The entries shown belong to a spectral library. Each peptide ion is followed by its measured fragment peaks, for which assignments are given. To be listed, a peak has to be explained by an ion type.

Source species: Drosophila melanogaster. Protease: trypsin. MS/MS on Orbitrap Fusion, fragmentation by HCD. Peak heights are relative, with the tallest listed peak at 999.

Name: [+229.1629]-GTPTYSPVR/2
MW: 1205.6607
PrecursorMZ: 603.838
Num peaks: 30
136.076 346 imm Y
158.092 113 y1-NH3
169.133 235 internal PV-CO
175.119 623 y1
197.128 164 internal PV
199.107 59 internal TP
230.170 999 tag ion
257.160 92 y2-NH3
259.197 81 a1
287.191 205 b1
354.213 390 y3-NH3
360.244 292 a2
371.239 131 y3
388.239 363 b2
441.245 88 y4-NH3
458.271 60 y4
558.345 85 a4
568.329 127 b4-H2O
586.339 392 b4
594.832 102 precursor-H2O^2
621.334 84 y5
721.408 194 a5
722.381 64 y6
749.402 278 b5
802.408 64 y7-NH3
808.439 144 a6
818.424 163 b6-H2O
819.435 368 y7
836.434 414 b6
920.484 63 y8
Estimated probability: 99%

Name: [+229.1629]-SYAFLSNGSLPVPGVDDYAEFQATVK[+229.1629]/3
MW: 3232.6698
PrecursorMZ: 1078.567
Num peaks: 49
120.081 177 imm F
136.075 105 imm Y
155.081 385 internal PG
169.133 340 internal PV-CO
197.128 96 internal PV
230.169 304 tag ion
254.149 205 internal VPG
276.133 67 internal FQ
317.201 96 b1
369.176 534 internal PGVD
376.275 815 y1
394.124 87 internal DDY
465.160 63 internal DDYA
475.343 380 y2
480.265 196 b2
484.203 450 internal PGVDD
523.307 75 a3
551.302 537 b3
576.391 538 y3
647.266 86 internal PGVDDY
647.428 639 y4
670.375 138 a4
698.370 999 b4
758.459 106 y5-NH3
775.486 360 y5
783.459 77 a5
811.454 795 b5
880.475 105 b6-H2O
884.949 96 y14^2
898.486 388 b6
922.554 454 y6
1012.527 150 b7
1051.598 313 y7
1069.550 195 b8
1122.634 256 y8
1128.586 170 a9
1138.571 347 b9-H2O
1156.581 600 b9
1241.670 127 a10
1251.654 205 b10-H2O
1252.651 215 b10-H2O isotope
1269.665 390 b10
1285.697 124 y9
1400.723 93 y10
1437.791 56 a12
1465.786 124 b12
1466.785 154 b12 isotope
1515.749 100 y11
1768.892 189 y14
Estimated probability: 99%

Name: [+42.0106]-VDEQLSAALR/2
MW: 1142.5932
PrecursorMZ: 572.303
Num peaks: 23
114.091 387 a1
142.086 228 b1
158.092 81 y1-NH3
175.119 419 y1
217.081 225 internal DE-CO
230.114 78 internal SAA
245.076 999 internal DE
257.113 218 b2
271.176 86 y2-NH3
288.202 63 y2
342.213 81 y3-NH3
355.125 49 internal DEQ-H2O
359.240 80 y3
373.135 78 internal DEQ
430.277 128 y4
517.308 403 y5
612.381 74 y6-H2O
630.393 388 y6
740.441 65 y7-H2O
741.424 152 y7-NH3
758.449 235 y7
887.495 80 y8
1002.520 98 y9
Estimated probability: 99%

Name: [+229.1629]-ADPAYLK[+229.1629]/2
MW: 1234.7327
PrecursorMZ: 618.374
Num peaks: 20
136.075 118 imm Y
141.102 40 internal PA-CO
169.097 51 internal PA
230.169 999 tag ion
273.211 123 a1
284.124 45 internal DPA
301.207 112 b1
332.160 107 internal PAY
376.275 634 y1
416.234 960 b2
489.359 182 y2
556.328 66 a4
584.323 123 b4
652.421 163 y3
719.391 93 a5
723.460 70 y4
747.385 142 b5
820.513 625 y5
860.477 67 b6
935.535 62 y6
Estimated probability: 99%

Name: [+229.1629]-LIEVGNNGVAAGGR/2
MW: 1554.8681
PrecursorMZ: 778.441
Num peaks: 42
112.087 78 imm R-NH3
158.092 150 y1-NH3
172.071 38 internal GN
175.119 245 y1
215.114 59 y2-NH3
230.170 999 tag ion
271.140 35 internal VGN
272.135 112 y3-NH3
289.161 64 y3
315.259 397 a1
343.172 72 y4-NH3
343.254 719 b1
360.198 104 y4
414.209 90 y5-NH3
428.343 90 a2
431.235 110 y5
456.338 308 b2
530.303 35 y6
557.385 94 a3
585.380 562 b3
587.325 117 y7
656.453 53 a4
684.341 76 y8-NH3
684.448 204 b4
701.367 70 y8
741.470 127 b5
769.434 66 precursor-H2O^2
769.926 95 precursor-NH3^2
798.385 55 y9-NH3
815.410 77 y9
855.407 33 y10-NH3
855.512 117 b6
872.432 387 y10
969.555 83 b7
971.500 439 y11
1026.576 266 b8
1082.531 69 y12-H2O
1083.519 39 y12-NH3
1097.650 50 a9
1100.542 434 y12
1125.646 77 b9
1213.626 562 y13
Estimated probability: 99%